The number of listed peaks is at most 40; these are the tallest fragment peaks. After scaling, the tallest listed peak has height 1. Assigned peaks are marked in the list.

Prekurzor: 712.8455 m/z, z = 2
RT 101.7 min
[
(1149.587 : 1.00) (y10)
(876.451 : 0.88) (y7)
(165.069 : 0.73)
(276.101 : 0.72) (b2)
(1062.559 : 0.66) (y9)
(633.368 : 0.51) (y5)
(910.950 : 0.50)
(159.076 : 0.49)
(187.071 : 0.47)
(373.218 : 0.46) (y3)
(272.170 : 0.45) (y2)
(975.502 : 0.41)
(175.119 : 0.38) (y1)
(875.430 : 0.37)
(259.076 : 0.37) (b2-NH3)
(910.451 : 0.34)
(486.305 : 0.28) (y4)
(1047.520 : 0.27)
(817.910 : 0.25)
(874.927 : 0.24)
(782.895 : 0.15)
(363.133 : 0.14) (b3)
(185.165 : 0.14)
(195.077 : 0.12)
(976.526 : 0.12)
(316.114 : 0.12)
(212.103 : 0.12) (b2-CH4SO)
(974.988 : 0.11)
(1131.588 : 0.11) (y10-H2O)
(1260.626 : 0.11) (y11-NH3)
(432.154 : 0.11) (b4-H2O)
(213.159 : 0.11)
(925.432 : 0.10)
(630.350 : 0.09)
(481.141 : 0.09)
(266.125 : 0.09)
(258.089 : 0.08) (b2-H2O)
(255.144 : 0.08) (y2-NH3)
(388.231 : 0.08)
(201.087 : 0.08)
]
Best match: M(+15.99)QSSVNEFLTPR 99%
Theoretical neutral mass: 1423.6766 Da
Error: -0.1 ppm
Bonds covered: 8 of 11
Source protein: DNA-directed RNA polymerase subunit alpha (rpoA, O52760)
Protein positions: 1-12
Residues whose order the peaks leave open: M1-Q2, S4-V5, N6-E7

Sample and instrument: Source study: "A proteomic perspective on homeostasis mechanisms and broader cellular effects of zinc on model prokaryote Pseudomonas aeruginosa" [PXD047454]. Taxon: Pseudomonas aeruginosa PAO1. Sample conditions: material: cells; medium: M9 minimal medium; time: 16 h (mid-log phase). Peptides were produced with trypsin as the protease. MS used: Q Exactive.